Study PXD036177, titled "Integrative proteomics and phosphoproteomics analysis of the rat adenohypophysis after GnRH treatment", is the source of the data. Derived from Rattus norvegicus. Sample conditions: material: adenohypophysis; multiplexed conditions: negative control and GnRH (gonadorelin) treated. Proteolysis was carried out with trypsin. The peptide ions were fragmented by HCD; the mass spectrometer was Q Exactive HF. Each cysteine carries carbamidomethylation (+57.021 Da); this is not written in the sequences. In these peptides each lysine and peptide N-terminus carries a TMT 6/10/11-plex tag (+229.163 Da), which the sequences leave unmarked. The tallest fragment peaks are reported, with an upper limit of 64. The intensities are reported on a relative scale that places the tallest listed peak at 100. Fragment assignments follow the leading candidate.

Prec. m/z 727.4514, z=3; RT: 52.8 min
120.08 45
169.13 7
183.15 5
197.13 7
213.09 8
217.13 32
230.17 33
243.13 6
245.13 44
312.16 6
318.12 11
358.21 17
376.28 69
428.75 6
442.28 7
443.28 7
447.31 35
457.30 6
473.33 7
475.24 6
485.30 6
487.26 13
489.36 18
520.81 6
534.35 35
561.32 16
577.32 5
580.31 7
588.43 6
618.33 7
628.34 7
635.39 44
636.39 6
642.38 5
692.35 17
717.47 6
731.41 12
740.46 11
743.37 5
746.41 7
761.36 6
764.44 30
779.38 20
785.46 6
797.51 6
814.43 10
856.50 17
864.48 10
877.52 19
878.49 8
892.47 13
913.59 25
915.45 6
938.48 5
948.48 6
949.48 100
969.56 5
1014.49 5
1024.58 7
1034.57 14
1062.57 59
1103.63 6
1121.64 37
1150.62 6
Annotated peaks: 376.28 = y(1), 489.36 = y(2), 588.43 = y(3), 717.47 = y(4), 913.59 = y(6), 457.30 = y(6)++, 785.46 = b(5), 856.50 = b(6), 230.17 = tag ion
Shortlist:
  IIAEEAIAAGVPVEVLK (secure, 99%)
Mods: only the fixed ones
Molecular formula: C95[13C]8H176N20[15N]2O28
Precursor mass error: +4.1 ppm
Share of listed intensity explained: 18%
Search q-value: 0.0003
From protein: Guanylate cyclase soluble subunit alpha-1 (Gucy1a1, P19686)
Organism: Rattus norvegicus
Neutral mass: 2179.332 Da
Order taken from the database: I1-E5, I7-V11, P12-V13
Apparently also in the isolation window: EFADSLGIPFLETSAK (3+, m/z 728.41): 447.31 = y(2), 534.35 = y(3), 577.32 = b(3), 635.39 = y(4), 692.35 = b(4), 764.44 = y(5), 779.38 = b(5), 877.52 = y(6), 892.47 = b(6), 949.48 = b(7), 1062.57 = b(8), 1121.64 = y(8)